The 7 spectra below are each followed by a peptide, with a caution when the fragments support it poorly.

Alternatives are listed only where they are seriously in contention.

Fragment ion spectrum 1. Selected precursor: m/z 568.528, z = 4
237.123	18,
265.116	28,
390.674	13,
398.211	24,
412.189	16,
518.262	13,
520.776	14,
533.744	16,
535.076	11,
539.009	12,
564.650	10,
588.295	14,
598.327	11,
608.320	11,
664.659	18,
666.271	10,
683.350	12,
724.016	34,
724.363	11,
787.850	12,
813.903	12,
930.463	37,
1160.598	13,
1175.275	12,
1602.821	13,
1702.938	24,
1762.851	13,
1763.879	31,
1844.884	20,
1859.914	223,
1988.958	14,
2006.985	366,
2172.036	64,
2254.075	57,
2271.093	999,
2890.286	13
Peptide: TYFPHFDVSHGSAQVK(+72.02)GHGK, 0.40
Fragment assignments:
237.12  a2
265.12  b2
398.21  y4
412.19  b3
520.78  y10++
588.30  y16+++
598.33  y5
724.02  y19+++
787.85  b14++
930.46  y17++
1160.60  y11-NH3
1762.85  y16
1859.91  y17
1988.96  y18-H2O
2006.99  y18
2271.09  p

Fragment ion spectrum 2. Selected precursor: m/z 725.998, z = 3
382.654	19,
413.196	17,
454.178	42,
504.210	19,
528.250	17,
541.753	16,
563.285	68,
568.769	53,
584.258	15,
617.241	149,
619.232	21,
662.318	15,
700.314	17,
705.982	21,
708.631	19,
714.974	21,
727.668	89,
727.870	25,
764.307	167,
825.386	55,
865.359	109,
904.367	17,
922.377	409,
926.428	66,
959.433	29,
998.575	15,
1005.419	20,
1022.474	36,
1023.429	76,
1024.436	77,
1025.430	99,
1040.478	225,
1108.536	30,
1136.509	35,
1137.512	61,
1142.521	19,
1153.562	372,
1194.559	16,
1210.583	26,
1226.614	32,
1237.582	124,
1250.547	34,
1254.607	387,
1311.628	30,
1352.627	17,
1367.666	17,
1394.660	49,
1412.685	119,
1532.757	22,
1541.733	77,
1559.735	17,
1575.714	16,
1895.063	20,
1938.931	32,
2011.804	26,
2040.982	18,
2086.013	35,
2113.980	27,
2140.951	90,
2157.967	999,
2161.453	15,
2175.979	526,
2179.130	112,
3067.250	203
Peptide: GW(+31.99)HAVIETNLTGTFYM(+15.99)C(+57.02)K, 0.80
Fragment assignments:
382.65  y5++
413.20  b7++
454.18  y3
617.24  y4
700.31  y5-CH4SO
764.31  y5
825.39  b7
865.36  y6
904.37  y7-H2O
922.38  y7
926.43  b8
1005.42  y8-H2O
1022.47  b9-H2O
1023.43  y8
1024.44  y8 13C
1025.43  y8 13C2
1040.48  b9
1136.51  y9
1153.56  b10
1226.61  a11
1237.58  b11-NH3
1250.55  y10
1254.61  b11
1311.63  b12
1394.66  b13-H2O
1412.69  b13
1541.73  b14-H2O
1559.74  b14
1575.71  y13-H2O
2175.98  p

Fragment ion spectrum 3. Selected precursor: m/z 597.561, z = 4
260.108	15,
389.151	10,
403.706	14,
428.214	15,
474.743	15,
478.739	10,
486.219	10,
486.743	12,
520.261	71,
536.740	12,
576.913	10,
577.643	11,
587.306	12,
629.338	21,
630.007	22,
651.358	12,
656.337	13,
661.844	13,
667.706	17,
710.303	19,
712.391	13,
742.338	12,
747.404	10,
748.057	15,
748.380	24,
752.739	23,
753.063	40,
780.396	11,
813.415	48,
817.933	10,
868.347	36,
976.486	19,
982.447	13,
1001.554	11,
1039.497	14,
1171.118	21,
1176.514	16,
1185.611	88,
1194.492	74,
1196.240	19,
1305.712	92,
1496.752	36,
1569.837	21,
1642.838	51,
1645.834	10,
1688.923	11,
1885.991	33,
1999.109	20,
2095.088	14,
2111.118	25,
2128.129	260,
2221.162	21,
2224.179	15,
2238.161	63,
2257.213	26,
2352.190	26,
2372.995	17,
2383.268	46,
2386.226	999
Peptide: not identified

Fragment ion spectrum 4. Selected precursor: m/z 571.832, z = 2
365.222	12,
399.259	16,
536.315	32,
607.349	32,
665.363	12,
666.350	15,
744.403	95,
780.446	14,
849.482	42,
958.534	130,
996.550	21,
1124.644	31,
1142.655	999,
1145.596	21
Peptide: ALK(+86.04)HELAFK, 0.90
Intensity explained: 95%; Cleavages seen: 7 of 8; Taxon: Mus musculus
Fragment assignments:
365.22  y3
399.26  b3
536.32  b4
607.35  y5
665.36  b5
744.40  y6
849.48  b7
958.53  y7
996.55  b8
1142.66  p

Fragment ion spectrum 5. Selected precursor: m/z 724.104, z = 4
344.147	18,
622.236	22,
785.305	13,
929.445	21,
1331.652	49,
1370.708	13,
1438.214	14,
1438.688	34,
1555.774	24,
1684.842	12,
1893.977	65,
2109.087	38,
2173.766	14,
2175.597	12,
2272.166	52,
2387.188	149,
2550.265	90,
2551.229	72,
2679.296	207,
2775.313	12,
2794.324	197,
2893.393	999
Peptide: VDEYDYSKPIQGQQKK(+58.01)PFGEHWR, 0.20 or VDEYDYSKPIQGQQK(+58.01)KPFGEHWR, 0.15
Fragment assignments (first sequence):
344.15  b3
622.24  b5
785.31  b6
1331.65  y21-NH3++
1370.71  y10
1555.77  y12
1893.98  y15
2109.09  y17
2272.17  y18
2387.19  y19
2550.27  y20
2679.30  y21
2794.32  y22
2893.39  p

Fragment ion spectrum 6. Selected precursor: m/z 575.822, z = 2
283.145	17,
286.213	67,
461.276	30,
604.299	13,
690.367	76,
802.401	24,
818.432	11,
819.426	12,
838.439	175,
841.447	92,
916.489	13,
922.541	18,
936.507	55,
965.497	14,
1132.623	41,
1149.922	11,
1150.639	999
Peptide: K(+86.04)VFIEDVSK, 0.40
Fragment assignments:
286.21  a2
461.28  b3
690.37  y6
818.43  b6
819.43  y7-H2O
936.51  y8
1150.64  p

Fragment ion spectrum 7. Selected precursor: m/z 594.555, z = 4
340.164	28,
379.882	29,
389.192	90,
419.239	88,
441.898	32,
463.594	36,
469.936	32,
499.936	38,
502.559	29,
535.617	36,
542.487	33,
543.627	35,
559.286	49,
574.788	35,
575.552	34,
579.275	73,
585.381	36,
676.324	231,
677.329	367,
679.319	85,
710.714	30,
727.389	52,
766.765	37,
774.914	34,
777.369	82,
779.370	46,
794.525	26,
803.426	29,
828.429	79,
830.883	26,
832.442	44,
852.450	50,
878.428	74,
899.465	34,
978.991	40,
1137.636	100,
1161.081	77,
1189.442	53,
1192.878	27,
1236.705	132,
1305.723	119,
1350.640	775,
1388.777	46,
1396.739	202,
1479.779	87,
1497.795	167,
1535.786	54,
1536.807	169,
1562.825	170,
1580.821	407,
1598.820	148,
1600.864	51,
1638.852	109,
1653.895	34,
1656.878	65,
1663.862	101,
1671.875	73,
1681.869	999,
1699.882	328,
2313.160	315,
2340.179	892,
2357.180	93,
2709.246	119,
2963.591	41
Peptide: KPVGK(+86.04)YHIQVC(+57.02)TTTPC(+57.02)MLR, 0.25 or K(+86.04)PVGKYHIQVC(+57.02)TTTPC(+57.02)MLR, 0.10
Fragment assignments (first sequence):
379.88  b9+++
389.19  y6++
419.24  y3
499.94  b12+++
579.28  y4
676.32  y5
777.37  y6
878.43  y7
978.99  b16++
1137.64  b9
1236.71  b10
1396.74  b11
1479.78  b12-H2O
1497.80  b12
1580.82  b13-H2O
1598.82  b13
1681.87  b14-H2O
1699.88  b14

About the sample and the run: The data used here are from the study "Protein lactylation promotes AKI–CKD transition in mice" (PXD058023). The sample was obtained from Mus musculus. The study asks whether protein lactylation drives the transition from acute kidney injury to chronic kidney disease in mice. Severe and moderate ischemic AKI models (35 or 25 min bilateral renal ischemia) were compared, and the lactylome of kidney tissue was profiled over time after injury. The proteins had been digested by trypsin. The data come from timsTOF Pro. Multiply charged fragments may be listed at their singly charged m/z, since the data were charge-deconvoluted.